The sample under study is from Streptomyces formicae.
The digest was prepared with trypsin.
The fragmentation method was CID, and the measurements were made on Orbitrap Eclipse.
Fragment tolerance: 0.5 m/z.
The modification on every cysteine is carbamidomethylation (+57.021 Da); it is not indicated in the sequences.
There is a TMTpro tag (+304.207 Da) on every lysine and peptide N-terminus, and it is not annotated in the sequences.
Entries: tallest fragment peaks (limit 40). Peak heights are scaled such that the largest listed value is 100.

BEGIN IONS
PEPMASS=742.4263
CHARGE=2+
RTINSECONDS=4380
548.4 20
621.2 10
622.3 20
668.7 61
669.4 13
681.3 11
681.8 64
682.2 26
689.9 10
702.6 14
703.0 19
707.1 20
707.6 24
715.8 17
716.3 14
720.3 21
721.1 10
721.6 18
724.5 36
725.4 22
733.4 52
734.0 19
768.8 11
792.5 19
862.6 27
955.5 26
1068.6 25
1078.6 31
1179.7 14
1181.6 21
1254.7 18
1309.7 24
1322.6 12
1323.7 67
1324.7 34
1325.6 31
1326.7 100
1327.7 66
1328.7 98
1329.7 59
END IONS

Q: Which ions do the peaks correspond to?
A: 733.4 = parent-H2O²⁺, 1078.6 = y9, 862.6 = y7, 955.5 = b6, 1068.6 = b7, 1309.7 = b9, 1181.6 = b8, 622.3 = b3, 792.5 = b5

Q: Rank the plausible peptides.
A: TSEGLYLLQR
Assignment confidence: 99%

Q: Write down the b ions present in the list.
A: b3, b5, b6, b7, b8 and b9.

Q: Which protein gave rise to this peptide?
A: UvrABC system protein C (uvrC, A0A291Q632), residues 556 to 565.